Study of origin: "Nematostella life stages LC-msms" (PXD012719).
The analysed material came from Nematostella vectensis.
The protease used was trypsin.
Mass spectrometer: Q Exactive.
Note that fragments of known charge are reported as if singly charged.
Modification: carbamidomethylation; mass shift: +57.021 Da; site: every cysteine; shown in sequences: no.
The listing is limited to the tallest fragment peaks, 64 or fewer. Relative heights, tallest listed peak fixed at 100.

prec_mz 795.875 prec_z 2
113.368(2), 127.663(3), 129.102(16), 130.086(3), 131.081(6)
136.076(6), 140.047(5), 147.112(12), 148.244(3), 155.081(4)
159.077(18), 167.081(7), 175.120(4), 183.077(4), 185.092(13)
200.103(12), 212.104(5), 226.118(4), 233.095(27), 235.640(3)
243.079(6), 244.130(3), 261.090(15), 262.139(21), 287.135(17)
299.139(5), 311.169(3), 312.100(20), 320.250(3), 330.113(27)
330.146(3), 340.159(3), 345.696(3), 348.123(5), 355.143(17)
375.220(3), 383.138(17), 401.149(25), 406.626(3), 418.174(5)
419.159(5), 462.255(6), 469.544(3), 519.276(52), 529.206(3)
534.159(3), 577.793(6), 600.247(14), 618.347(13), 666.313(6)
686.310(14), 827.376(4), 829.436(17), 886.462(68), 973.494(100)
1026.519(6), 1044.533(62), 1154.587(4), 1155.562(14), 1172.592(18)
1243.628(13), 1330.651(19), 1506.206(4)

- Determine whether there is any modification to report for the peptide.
  No, none to report.

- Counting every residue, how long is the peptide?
  The peptide has 16 residues.

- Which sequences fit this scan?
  {"EMSAQASGPNVGSIDK": "99%"}

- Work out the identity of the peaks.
  147.112: y1 | 262.139: y2 | 375.220: y3 | 462.255: y4 | 519.276: y5 | 618.347: y6 | 829.436: y8 | 886.462: y9 | 973.494: y10 | 1044.533: y11 | 1172.592: y12 | 1243.628: y13 | 1330.651: y14 | 261.090: b2 | 348.123: b3 | 419.159: b4 | 129.102: y1-H2O | 130.086: y1-NH3 | 244.130: y2-H2O | 1026.519: y11-H2O | 1154.587: y12-H2O | 1155.562: y12-NH3 | 577.793: y12-H2O^2 | 243.079: b2-H2O | 330.113: b3-H2O | 401.149: b4-H2O | 529.206: b5-H2O | 600.247: b6-H2O | 233.095: a2 | 131.081: int SA-CO | 155.081: int GP | 159.077: int SA | 200.103: int AQ | 212.104: int PN | 287.135: int SAQ | 311.169: int PNV | 418.174: int MSAQ

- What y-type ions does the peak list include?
  y1, y2, y3, y4, y5, y6, y8, y9, y10, y11, y12, y13 and y14.